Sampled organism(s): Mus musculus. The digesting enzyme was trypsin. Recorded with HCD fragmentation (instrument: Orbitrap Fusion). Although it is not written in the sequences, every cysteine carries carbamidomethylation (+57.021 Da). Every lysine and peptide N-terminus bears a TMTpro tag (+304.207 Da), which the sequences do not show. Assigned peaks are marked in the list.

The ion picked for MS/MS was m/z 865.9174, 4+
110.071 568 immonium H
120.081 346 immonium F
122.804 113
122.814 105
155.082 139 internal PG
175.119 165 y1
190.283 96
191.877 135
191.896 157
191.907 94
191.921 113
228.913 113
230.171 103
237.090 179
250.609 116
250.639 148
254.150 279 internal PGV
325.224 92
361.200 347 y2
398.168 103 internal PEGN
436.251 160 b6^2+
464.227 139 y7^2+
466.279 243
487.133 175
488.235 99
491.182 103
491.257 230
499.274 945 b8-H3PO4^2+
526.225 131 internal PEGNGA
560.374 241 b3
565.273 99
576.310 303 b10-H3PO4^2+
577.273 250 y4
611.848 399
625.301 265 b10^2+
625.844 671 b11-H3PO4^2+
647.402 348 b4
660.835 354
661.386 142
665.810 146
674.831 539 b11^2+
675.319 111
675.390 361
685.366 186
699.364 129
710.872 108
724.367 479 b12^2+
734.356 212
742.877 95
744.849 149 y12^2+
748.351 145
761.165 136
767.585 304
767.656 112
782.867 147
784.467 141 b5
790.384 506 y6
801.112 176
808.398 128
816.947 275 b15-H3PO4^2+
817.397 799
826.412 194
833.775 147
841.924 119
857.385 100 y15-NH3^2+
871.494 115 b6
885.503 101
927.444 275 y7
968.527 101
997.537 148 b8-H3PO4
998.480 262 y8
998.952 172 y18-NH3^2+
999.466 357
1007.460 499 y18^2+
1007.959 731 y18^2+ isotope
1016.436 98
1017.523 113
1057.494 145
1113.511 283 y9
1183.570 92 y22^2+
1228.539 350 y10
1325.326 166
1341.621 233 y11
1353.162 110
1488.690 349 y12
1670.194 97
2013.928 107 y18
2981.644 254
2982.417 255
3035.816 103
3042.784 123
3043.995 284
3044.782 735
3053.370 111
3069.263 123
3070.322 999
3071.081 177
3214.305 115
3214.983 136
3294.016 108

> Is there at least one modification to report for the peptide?
Yes. What should be reported: phosphorylation on S8.

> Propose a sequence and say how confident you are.
AALSHSGS[Phospho]PGVVPEGNGAFLDDAHNVSEWR
Match confidence: confident

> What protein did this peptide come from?
Vacuolar protein sorting 13D (Vps13d, B1ART2), residues 2913 to 2942.

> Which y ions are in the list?
y1, y2, y4, y6, y7, y8, y9, y10, y11, y12, y18 and y22.

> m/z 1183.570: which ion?
It is y22^2+ at m/z 1183.570: the last 22 residues (PGVVPEGNGAFLDDAHNVSEWR), charge 2+.

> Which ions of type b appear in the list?
b3, b4, b5, b6, b10, b11 and b12.